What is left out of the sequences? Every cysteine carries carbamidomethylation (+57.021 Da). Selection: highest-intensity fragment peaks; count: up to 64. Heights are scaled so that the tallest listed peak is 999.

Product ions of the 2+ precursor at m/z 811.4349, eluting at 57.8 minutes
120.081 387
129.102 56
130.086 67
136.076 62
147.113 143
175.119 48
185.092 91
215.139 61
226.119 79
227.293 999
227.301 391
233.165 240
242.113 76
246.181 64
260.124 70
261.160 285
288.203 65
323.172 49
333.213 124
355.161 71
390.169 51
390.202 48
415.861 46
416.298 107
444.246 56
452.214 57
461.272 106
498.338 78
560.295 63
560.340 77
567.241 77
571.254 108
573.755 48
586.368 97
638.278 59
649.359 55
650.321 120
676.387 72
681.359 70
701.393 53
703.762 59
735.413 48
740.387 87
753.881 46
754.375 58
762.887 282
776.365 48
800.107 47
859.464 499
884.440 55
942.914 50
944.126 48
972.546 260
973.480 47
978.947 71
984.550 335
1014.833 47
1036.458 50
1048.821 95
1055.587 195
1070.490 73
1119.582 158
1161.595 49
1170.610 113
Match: LFLEM[+15.9949]IGNQVQSVK
Probability correct: 99%
PTMs: oxidation on M5
Formula: C72H120N18O22S
Monoisotopic mass: 1620.8545 Da
Precursor error: +0.4 ppm
Matched intensity: 41%
Protein: Tumor necrosis factor receptor superfamily member 11B (TNFRSF11B, O00300)
Observed mass: 1620.855 Da
Order not fixed by the main ion series: L1-F2, L3-E4, G7-Q9
Annotation:
120.081 387 imm. F
129.102 56 y1-H2O
130.086 67 y1-NH3
136.076 62 n/a
147.113 143 y1
175.119 48 n/a
185.092 91 n/a
215.139 61 n/a
226.119 79 n/a
227.293 999 n/a
227.301 391 n/a
233.165 240 a2
242.113 76 n/a
246.181 64 y2
260.124 70 n/a
261.160 285 b2
288.203 65 n/a
323.172 49 n/a
333.213 124 y3
355.161 71 n/a
390.169 51 int LEM[+15.9949]
390.202 48 int FLE
415.861 46 n/a
416.298 107 n/a
444.246 56 y4-NH3
452.214 57 n/a
461.272 106 y4
498.338 78 n/a
560.295 63 y10++
560.340 77 y5
567.241 77 n/a
571.254 108 n/a
573.755 48 n/a
586.368 97 n/a
638.278 59 n/a
649.359 55 y12-CH4SO++
650.321 120 b5
676.387 72 n/a
681.359 70 y12++
701.393 53 n/a
703.762 59 n/a
735.413 48 n/a
740.387 87 n/a
753.881 46 n/a
754.375 58 n/a
762.887 282 n/a
776.365 48 n/a
800.107 47 n/a
859.464 499 y8
884.440 55 n/a
942.914 50 n/a
944.126 48 n/a
972.546 260 y9
973.480 47 n/a
978.947 71 n/a
984.550 335 n/a
1014.833 47 n/a
1036.458 50 n/a
1048.821 95 n/a
1055.587 195 y10-CH4SO
1070.490 73 n/a
1119.582 158 y10
1161.595 49 b10
1170.610 113 n/a

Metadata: Sample from Homo sapiens. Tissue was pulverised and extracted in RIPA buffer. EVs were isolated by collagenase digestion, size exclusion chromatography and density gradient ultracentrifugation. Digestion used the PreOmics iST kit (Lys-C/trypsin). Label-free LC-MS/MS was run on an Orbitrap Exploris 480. The digest was prepared with trypsin. The mass spectrometer used was Orbitrap Exploris 480, with HCD as the fragmentation method.